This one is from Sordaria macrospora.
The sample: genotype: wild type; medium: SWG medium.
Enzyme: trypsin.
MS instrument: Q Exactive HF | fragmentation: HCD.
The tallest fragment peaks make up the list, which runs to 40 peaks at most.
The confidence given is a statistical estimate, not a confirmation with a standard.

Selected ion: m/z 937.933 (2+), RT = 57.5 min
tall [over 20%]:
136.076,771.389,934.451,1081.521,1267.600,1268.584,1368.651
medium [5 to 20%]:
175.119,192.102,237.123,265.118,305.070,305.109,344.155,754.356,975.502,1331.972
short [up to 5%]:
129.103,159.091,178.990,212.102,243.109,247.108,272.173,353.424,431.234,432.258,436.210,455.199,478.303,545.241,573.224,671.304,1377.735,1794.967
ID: YTGGQTWFYPGWNAAR
ID confidence: 99%
Mods: none
Elemental formula: C89H115N23O23
Bond coverage: 8 of 15
Source protein: Protein transport protein SEC24 (SMACR_03493, A0A8S8ZGI0)
Location: 551-566
Taxon: Sordaria macrospora
Peak identities:
  175.119 y1
  431.234 y4
  771.389 y7
  934.451 y8
  1081.521 y9
  1267.600 y10
  1368.651 y11
  265.118 b2
  754.356 y7-NH3
  247.108 b2-H2O
  237.123 a2
  243.109 int(GGQ)
  344.155 int(TGGQ)
  136.076 imm Y
  159.091 imm W